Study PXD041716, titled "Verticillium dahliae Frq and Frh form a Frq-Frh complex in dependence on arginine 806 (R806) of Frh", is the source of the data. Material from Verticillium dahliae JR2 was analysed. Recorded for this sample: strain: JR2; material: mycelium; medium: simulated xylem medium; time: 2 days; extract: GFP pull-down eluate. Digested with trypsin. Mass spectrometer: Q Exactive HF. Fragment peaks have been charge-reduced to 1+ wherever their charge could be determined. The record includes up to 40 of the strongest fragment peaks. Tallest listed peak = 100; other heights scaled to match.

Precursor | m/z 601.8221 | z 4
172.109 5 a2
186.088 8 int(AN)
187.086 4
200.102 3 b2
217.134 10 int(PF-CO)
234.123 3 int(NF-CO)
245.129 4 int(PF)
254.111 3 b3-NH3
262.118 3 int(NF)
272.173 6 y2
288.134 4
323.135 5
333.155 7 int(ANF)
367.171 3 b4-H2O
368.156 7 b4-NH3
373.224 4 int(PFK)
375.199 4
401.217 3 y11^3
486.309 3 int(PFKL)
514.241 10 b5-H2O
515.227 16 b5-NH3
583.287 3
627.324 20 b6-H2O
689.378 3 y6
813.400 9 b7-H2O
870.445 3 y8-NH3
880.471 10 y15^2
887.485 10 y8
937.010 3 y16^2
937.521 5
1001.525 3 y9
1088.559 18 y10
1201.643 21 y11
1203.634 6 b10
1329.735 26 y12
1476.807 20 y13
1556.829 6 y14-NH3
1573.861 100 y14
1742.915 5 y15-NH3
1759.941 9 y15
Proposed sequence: QAANFLWPFKLSNPTGGFRPR - secure
Elemental formula: C113H166N32O27
Error: -0.3 ppm
Explained intensity: 94%
Bond coverage: 12 of 20